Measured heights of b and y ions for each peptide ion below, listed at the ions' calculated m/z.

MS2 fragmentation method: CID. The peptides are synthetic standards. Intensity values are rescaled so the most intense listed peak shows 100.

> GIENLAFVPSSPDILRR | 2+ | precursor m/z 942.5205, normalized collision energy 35
(792.946, 100) [y14^2]  (557.388, 95) [y4]
(1040.585, 78) [y9]  (844.456, 40) [b8]
(1709.922, 21) [b16]  (679.383, 18) [y12^2]
(745.388, 18) [b7]  (1139.653, 17) [y10]
(520.796, 14) [y9^2]  (735.925, 14) [y13^2]
(769.468, 13) [y6]  (857.468, 13) [y15^2]
(643.864, 12) [y11^2]  (1327.653, 12) [b13]
(527.282, 10) [b5]  (1286.722, 10) [y11]
(570.330, 9) [y10^2]  (598.320, 9) [b6]
(1357.759, 9) [y12]  (856.500, 6) [y7]
(414.198, 4) [b4]  (444.304, 4) [y3]
(1115.573, 4) [b11]  (672.415, 3) [y5]
(1028.541, 3) [b10]  (300.155, 1) [b3]

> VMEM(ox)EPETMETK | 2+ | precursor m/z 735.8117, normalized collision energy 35
(835.387, 100) [y7]  (620.757, 49) [y10^2]
(636.237, 31) [b5]  (964.429, 30) [y8]
(1111.465, 27) [y9]  (1240.507, 25) [y10]
(686.277, 20) [y11^2]  (508.244, 16) [y4]
(609.291, 16) [y5]  (1223.463, 14) [b10]
(377.203, 10) [y3]  (1094.420, 10) [b9]
(507.194, 9) [b4]  (248.160, 8) [y2]
(360.159, 7) [b3]  (862.332, 6) [b7]
(231.116, 5) [b2]  (963.380, 5) [b8]
(1324.510, 4) [b11]  (418.197, 3) [y7^2]
(556.236, 3) [y9^2]  (482.718, 1) [y8^2]

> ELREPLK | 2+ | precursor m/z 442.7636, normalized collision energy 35
(399.235, 100) [b3]  (378.242, 68) [y6^2]
(738.414, 62) [b6]  (357.250, 54) [y3]
(528.278, 49) [b4]  (147.113, 23) [y1]
(321.700, 21) [y5^2]  (625.330, 19) [b5]
(313.169, 13) [b5^2]  (642.393, 8) [y5]
(486.292, 7) [y4]  (369.711, 6) [b6^2]
(243.134, 5) [b2]  (260.197, 5) [y2]
(755.477, 3) [y6]  (243.650, 2) [y4^2]

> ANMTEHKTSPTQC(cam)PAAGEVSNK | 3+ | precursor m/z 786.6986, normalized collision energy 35
(872.447, 100) [y9]  (743.824, 71) [b13^2]
(775.394, 40) [y8]  (906.439, 40) [y17^2]
(679.822, 38) [y13^2]  (704.357, 35) [y7]
(1021.484, 27) [y19^2]  (663.809, 24) [b12^2]
(956.420, 20) [b18^2]  (1032.478, 20) [y10]
(633.320, 18) [y6]  (1000.452, 18) [b9]
(863.388, 17) [b16^2]  (723.338, 15) [y14^2]
(1087.004, 12) [y20^2]  (447.256, 10) [y4]
(684.277, 9) [b6]  (837.909, 9) [y16^2]
(516.743, 8) [y10^2]  (913.420, 8) [b8]
(1049.470, 8) [b20^2]  (1144.026, 8) [y21^2]
(1005.954, 7) [b19^2]  (436.727, 6) [y9^2]
(812.372, 6) [b7]  (827.869, 6) [b15^2]
(1486.641, 6) [b13]  (348.188, 4) [y3]
(547.218, 4) [b5]  (891.898, 4) [b17^2]
(418.175, 3) [b4]  (457.213, 3) [b8^2]
(599.780, 3) [b11^2]  (631.296, 3) [y12^2]
(1097.504, 3) [b10]  (1198.552, 3) [b11]
(1326.611, 3) [b12]  (576.299, 2) [y5]
(1106.491, 2) [b21^2]  (1358.637, 2) [y13]
(261.156, 1) [y2]  (352.682, 1) [y7^2]
(500.729, 1) [b9^2]  (1160.536, 1) [y11]
(1261.584, 1) [y12]  (1546.717, 1) [y15]

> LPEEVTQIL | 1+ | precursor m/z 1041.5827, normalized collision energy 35
(910.488, 100) [b8]  (797.404, 61) [b7]
(568.298, 16) [b5]  (669.345, 7) [b6]
(469.229, 4) [b4]  (928.499, 4) [y8]
(340.187, 2) [b3]  (373.245, 2) [y3]
(573.361, 2) [y5]

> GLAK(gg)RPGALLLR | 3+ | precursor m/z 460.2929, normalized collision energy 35
(604.883, 100) [y10^2]  (448.295, 44) [y8^2]
(569.364, 30) [y9^2]  (171.113, 8) [b2]
(370.245, 5) [y7^2]  (739.482, 5) [y7]
(320.698, 4) [b5^2]  (242.150, 3) [b3]
(433.254, 3) [b8^2]  (484.288, 3) [b4]
(514.371, 3) [y4]  (401.287, 2) [y3]
(489.796, 2) [b9^2]  (640.389, 2) [b5]
(288.203, 1) [y2]  (369.224, 1) [b6^2]
(546.338, 1) [b10^2]  (585.408, 1) [y5]
(602.880, 1) [b11^2]  (642.430, 1) [y6]

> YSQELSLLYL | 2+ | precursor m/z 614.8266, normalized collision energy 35
(521.333, 100) [y4]  (708.320, 81) [b6]
(934.488, 79) [b8]  (295.165, 76) [y2]
(821.404, 29) [b7]  (408.249, 27) [y3]
(1097.551, 27) [b9]  (608.365, 24) [y5]
(508.204, 21) [b4]  (621.288, 18) [b5]
(721.449, 13) [y6]  (251.103, 5) [b2]
(379.161, 3) [b3]  (850.492, 3) [y7]

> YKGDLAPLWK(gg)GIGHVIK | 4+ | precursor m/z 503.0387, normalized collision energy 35
(454.607, 100) [y11^3]  (483.298, 91) [y8^2]
(681.406, 58) [y11^2]  (643.848, 28) [b10^2]
(648.335, 21) [b6]  (576.338, 16) [y9^2]
(577.298, 9) [b5]  (324.671, 7) [b6^2]
(632.880, 6) [y10^2]  (373.198, 4) [b7^2]
(486.270, 4) [b12^3]  (553.346, 4) [y5]
(362.229, 3) [y7^2]  (384.561, 3) [y9^3]
(478.286, 3) [y12^3]  (573.330, 3) [y15^3]
(672.359, 3) [b11^2]  (359.265, 2) [y3]
(429.740, 2) [b8^2]  (464.214, 2) [b4]
(515.980, 2) [y13^3]  (616.028, 2) [y16^3]
(716.925, 2) [y12^2]  (292.166, 1) [b2]
(448.575, 1) [b11^3]  (554.323, 1) [y14^3]
(621.681, 1) [b16^3]  (723.451, 1) [y7]

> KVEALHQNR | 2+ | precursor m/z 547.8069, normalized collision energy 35
(483.759, 100) [y8^2]  (738.401, 55) [y6]
(867.443, 51) [y7]  (554.279, 45) [y4]
(667.363, 32) [y5]  (966.512, 31) [y8]
(541.334, 30) [b5]  (434.225, 28) [y7^2]
(417.220, 24) [y3]  (678.393, 15) [b6]
(357.213, 13) [b3]  (289.162, 9) [y2]
(369.704, 9) [y6^2]  (175.119, 8) [y1]
(428.250, 7) [b4]  (228.171, 5) [b2]
(339.700, 5) [b6^2]  (806.452, 4) [b7]
(277.643, 3) [y4^2]  (920.495, 3) [b8]
(334.185, 2) [y5^2]

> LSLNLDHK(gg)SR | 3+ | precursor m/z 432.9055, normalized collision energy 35
(592.313, 100) [y9^2]  (548.797, 77) [y8^2]
(492.254, 19) [y7^2]  (201.123, 11) [b2]
(314.207, 5) [b3]  (321.178, 5) [y4^2]
(541.334, 5) [b5]  (378.691, 4) [y5^2]
(504.289, 3) [y3]  (262.151, 2) [y2]
(397.214, 2) [b7^2]  (518.283, 2) [b8^2]
(641.348, 2) [y4]  (175.119, 1) [y1]